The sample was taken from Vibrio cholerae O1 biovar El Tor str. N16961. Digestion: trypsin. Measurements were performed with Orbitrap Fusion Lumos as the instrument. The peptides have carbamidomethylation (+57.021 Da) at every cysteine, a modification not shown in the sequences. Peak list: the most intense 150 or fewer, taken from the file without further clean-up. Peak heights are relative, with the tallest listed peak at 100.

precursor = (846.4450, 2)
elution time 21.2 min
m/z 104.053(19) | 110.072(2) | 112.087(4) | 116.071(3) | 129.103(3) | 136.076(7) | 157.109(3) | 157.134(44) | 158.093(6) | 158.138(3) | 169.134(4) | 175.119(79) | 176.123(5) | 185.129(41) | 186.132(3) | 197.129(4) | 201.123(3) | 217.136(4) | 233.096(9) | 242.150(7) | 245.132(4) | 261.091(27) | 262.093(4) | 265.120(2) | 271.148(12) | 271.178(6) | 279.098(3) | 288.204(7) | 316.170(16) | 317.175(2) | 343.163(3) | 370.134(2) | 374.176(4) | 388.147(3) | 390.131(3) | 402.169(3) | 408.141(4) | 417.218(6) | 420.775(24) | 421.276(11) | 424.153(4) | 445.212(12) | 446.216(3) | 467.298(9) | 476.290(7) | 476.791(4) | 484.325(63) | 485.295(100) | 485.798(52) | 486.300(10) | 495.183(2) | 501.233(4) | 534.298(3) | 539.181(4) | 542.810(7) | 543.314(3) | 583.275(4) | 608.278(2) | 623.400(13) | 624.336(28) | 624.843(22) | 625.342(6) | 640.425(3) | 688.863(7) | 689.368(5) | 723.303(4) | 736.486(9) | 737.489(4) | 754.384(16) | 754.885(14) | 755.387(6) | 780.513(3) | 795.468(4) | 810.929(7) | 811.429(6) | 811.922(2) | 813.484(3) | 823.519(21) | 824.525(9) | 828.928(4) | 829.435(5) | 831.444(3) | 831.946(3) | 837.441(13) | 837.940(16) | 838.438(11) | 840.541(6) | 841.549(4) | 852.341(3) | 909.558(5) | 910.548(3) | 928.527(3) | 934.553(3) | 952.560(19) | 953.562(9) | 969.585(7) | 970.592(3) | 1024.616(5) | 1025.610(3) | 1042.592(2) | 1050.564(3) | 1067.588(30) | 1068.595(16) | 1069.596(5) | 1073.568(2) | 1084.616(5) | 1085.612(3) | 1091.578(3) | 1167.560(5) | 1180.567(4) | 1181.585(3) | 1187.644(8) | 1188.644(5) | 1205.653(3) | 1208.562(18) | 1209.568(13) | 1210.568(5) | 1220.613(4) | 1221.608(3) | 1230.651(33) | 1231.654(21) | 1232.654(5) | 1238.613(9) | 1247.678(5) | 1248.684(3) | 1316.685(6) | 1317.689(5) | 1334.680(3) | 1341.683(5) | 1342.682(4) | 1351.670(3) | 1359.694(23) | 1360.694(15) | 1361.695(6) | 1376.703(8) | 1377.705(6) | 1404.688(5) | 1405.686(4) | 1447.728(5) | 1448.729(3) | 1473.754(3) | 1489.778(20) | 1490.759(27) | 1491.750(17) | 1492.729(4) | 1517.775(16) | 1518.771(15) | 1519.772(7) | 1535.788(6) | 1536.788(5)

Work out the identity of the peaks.
485.30 y8++, 175.12 y1+, 484.33 y4+, 485.80 y8++ isotope, 157.13 a2+, 185.13 b2+, 1230.65 y10-NH3+, 1067.59 y9-NH3+, 624.34 y10++, 261.09 internal-ME, 420.78 y7++, 1359.69 y11-NH3+, 624.84 y10++ isotope, 1231.65 y10-NH3+ isotope, 823.52 y7-NH3+, 1489.78 a13+, 952.56 y8-NH3+, 104.05 imm(M), 1208.56 b10+, 837.94 precursor-H2O++ isotope, 1068.60 y9-NH3+ isotope, 316.17 b3+, 1517.78 b13+, 754.38 y12++, 1360.69 y11-NH3+ isotope, 1518.77 b13+ isotope, 754.89 y12++ isotope, 1209.57 b10+ isotope, 837.44 precursor-H2O++, 623.40 y5-NH3+, 445.21 b4+, 838.44 precursor-H2O++ 2nd isotope, 421.28 y7++ isotope, 486.30 y8++ 2nd isotope, 736.49 y6-NH3+, 953.56 y8-NH3+ isotope, 824.53 y7-NH3+ isotope, 233.10 internal-ME-CO, 467.30 y4-NH3+, 542.81 y9++, 476.29 y8-H2O++, 810.93 y13++, 969.59 y8+, 288.20 y2+, 136.08 imm(Y), 1519.77 b13+ 2nd isotope, 688.86 y11++, 755.39 y12++ 2nd isotope, 271.18 y2-NH3+, 840.54 y7+, 1361.70 y11-NH3+ 2nd isotope, 158.09 y1-NH3+, 811.43 y13++ isotope, 625.34 y10++ 2nd isotope, 417.22 a4+, 1232.65 y10-NH3+ 2nd isotope, 1404.69 b12+, 1247.68 y10+, 176.12 y1+ isotope, 689.37 y11++ isotope, 1069.60 y9-NH3+ 2nd isotope, 1084.62 y9+, 1210.57 b10+ 2nd isotope, 245.13 internal-LM, 169.13 internal-PV-CO, 408.14 internal-EYD, 374.18 internal-LME, 1180.57 a10+, 217.14 internal-LM-CO, 539.18 internal-MEYD, 424.15 internal-MEY, 112.09 imm(R-NH3), 476.79 y8-H2O++ isotope, 197.13 internal-PV, 841.55 y7+ isotope, 262.09 internal-ME isotope, 1405.69 b12+ isotope, 723.30 b6+, 737.49 y6-NH3+ isotope, 543.31 y9++ isotope, 1248.68 y10+ isotope, 970.59 y8+ isotope, 186.13 b2+ isotope, 201.12 internal-SL, 534.30 y9-NH3++, 390.13 internal-EYD-H2O, 157.11 y1-H2O+, 158.14 a2+ isotope, 1085.61 y9+ isotope, 852.34 b7+, 279.10 internal-YD, 640.43 y5+, 446.22 b4+ isotope, 608.28 b5+, 317.18 b3+ isotope

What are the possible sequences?
ALMEYDESLRPVLR [0.99]

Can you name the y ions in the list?
y1, y2, y4, y5, y7, y8, y9, y10, y11, y12 and y13.

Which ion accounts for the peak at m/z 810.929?
The signal at m/z 810.929 corresponds to y13++, namely the last 13 residues (LMEYDESLRPVLR), charge 2+.

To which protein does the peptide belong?
Small ribosomal subunit protein uS9 (rpsI, Q9KUF0), residues 86 to 99.